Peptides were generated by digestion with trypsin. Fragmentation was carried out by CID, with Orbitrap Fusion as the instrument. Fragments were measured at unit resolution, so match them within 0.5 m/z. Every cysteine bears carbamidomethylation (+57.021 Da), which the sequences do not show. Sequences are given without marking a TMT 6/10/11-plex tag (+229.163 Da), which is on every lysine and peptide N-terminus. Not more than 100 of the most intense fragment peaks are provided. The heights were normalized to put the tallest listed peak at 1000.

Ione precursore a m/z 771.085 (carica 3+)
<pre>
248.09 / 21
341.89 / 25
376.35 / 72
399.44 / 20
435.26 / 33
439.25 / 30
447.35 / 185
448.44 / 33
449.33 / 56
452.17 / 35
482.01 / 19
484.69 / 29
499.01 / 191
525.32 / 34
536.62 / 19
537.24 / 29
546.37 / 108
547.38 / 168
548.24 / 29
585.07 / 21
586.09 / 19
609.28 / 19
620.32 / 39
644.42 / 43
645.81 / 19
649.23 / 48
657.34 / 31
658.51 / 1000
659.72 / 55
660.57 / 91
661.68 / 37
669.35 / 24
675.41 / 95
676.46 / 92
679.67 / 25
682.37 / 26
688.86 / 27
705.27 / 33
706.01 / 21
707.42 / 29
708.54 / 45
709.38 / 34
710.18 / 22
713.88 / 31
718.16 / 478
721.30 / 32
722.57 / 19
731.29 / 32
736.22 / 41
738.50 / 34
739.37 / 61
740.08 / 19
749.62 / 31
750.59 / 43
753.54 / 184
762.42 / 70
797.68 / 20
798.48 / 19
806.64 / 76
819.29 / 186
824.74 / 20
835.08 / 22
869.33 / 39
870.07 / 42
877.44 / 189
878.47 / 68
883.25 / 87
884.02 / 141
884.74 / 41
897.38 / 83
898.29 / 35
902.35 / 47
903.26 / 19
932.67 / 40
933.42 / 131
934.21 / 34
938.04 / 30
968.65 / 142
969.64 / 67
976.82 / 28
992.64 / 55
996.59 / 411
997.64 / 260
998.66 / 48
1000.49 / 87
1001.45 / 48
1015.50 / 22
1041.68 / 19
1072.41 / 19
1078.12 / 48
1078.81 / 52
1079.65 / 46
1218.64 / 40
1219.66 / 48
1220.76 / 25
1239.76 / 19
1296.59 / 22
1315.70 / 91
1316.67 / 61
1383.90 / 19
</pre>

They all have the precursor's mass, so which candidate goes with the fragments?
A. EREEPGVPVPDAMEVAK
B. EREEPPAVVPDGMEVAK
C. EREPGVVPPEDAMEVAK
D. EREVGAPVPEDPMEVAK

Option C. Count of matched b and y ions: 20 for A, 16 for B, 28 for C and 17 for D.

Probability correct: 0.99
Labelled peaks: 376.35 = y1; 447.35 = y2; 546.37 = y3; 675.41 = y4; 877.44 = y6; 992.64 = y7; 1218.64 = y9; 1315.70 = y10; 658.51 = y10 2+; 644.42 = b3; 897.38 = b6; 996.59 = b7; 499.01 = b7 2+; 547.38 = b8 2+; 660.57 = b10 2+; 718.16 = b11 2+; 753.54 = b12 2+; 819.29 = b13 2+; 883.25 = b14 2+; 933.42 = b15 2+; 448.44 = y2 iso1; 878.47 = y6 iso1; 898.29 = b6 iso1; 997.64 = b7 iso1; 1316.67 = y10 iso1